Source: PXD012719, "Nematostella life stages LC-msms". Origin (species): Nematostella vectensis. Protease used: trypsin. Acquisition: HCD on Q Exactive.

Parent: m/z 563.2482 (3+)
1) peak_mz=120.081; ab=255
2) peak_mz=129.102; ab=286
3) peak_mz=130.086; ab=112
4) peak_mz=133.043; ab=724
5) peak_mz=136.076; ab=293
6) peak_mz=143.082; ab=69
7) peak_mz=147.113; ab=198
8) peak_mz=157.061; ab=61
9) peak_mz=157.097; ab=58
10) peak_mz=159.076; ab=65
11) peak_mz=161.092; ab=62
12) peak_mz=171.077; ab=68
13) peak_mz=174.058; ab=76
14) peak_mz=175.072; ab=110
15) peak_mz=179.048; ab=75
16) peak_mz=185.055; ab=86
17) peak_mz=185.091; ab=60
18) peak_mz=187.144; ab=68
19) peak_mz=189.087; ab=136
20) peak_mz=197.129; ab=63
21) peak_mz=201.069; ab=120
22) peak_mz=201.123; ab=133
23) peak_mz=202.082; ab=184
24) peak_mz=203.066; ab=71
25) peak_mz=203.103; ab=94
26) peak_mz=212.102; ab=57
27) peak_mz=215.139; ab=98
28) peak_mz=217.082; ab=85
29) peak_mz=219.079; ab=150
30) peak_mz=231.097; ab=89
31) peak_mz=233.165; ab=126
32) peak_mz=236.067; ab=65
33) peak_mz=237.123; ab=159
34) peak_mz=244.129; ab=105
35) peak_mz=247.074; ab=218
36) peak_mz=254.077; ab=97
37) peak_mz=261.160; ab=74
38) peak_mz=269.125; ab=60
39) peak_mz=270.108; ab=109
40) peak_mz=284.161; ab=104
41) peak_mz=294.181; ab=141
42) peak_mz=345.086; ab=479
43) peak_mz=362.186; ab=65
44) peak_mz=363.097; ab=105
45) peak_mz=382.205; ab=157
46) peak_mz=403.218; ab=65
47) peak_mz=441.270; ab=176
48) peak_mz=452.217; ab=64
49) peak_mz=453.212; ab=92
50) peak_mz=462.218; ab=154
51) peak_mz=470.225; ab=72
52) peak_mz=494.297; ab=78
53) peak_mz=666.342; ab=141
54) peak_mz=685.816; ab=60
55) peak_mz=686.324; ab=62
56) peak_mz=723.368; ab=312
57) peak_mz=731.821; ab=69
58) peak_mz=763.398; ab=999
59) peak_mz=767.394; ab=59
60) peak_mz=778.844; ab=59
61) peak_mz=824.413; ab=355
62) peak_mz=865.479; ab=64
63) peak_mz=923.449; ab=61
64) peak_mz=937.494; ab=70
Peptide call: MDASMDNVGFSKEEK 99%
Precursor mass error: -0.1 ppm; Share of listed intensity explained: 21%; Bonds covered: 7 of 14; Protein: Uncharacterized protein (NEMVEDRAFT_v1g171362, A7SJR5); Residues: 295-309; Neutral mass: 1686.723 Da; Stretches of unproven order: S4-V8, F10-K12
What each peak is:
1) peak_mz=120.081; ab=255; annotation=imm(F)
2) peak_mz=129.102; ab=286; annotation=y1-H2O
3) peak_mz=130.086; ab=112; annotation=y1-NH3
4) peak_mz=133.043; ab=724; annotation=none
5) peak_mz=136.076; ab=293; annotation=none
6) peak_mz=143.082; ab=69; annotation=none
7) peak_mz=147.113; ab=198; annotation=y1
8) peak_mz=157.061; ab=61; annotation=none
9) peak_mz=157.097; ab=58; annotation=none
10) peak_mz=159.076; ab=65; annotation=none
11) peak_mz=161.092; ab=62; annotation=none
12) peak_mz=171.077; ab=68; annotation=none
13) peak_mz=174.058; ab=76; annotation=none
14) peak_mz=175.072; ab=110; annotation=none
15) peak_mz=179.048; ab=75; annotation=none
16) peak_mz=185.055; ab=86; annotation=none
17) peak_mz=185.091; ab=60; annotation=none
18) peak_mz=187.144; ab=68; annotation=none
19) peak_mz=189.087; ab=136; annotation=none
20) peak_mz=197.129; ab=63; annotation=none
21) peak_mz=201.069; ab=120; annotation=none
22) peak_mz=201.123; ab=133; annotation=none
23) peak_mz=202.082; ab=184; annotation=none
24) peak_mz=203.066; ab=71; annotation=none
25) peak_mz=203.103; ab=94; annotation=y3 2+
26) peak_mz=212.102; ab=57; annotation=none
27) peak_mz=215.139; ab=98; annotation=none
28) peak_mz=217.082; ab=85; annotation=none
29) peak_mz=219.079; ab=150; annotation=a2
30) peak_mz=231.097; ab=89; annotation=none
31) peak_mz=233.165; ab=126; annotation=none
32) peak_mz=236.067; ab=65; annotation=none
33) peak_mz=237.123; ab=159; annotation=none
34) peak_mz=244.129; ab=105; annotation=none
35) peak_mz=247.074; ab=218; annotation=b2
36) peak_mz=254.077; ab=97; annotation=none
37) peak_mz=261.160; ab=74; annotation=none
38) peak_mz=269.125; ab=60; annotation=none
39) peak_mz=270.108; ab=109; annotation=none
40) peak_mz=284.161; ab=104; annotation=none
41) peak_mz=294.181; ab=141; annotation=none
42) peak_mz=345.086; ab=479; annotation=none
43) peak_mz=362.186; ab=65; annotation=none
44) peak_mz=363.097; ab=105; annotation=none
45) peak_mz=382.205; ab=157; annotation=none
46) peak_mz=403.218; ab=65; annotation=none
47) peak_mz=441.270; ab=176; annotation=none
48) peak_mz=452.217; ab=64; annotation=none
49) peak_mz=453.212; ab=92; annotation=none
50) peak_mz=462.218; ab=154; annotation=none
51) peak_mz=470.225; ab=72; annotation=none
52) peak_mz=494.297; ab=78; annotation=none
53) peak_mz=666.342; ab=141; annotation=none
54) peak_mz=685.816; ab=60; annotation=y12 2+
55) peak_mz=686.324; ab=62; annotation=y12 2+ isotope
56) peak_mz=723.368; ab=312; annotation=none
57) peak_mz=731.821; ab=69; annotation=none
58) peak_mz=763.398; ab=999; annotation=none
59) peak_mz=767.394; ab=59; annotation=y6
60) peak_mz=778.844; ab=59; annotation=y14 2+
61) peak_mz=824.413; ab=355; annotation=y7
62) peak_mz=865.479; ab=64; annotation=none
63) peak_mz=923.449; ab=61; annotation=none
64) peak_mz=937.494; ab=70; annotation=none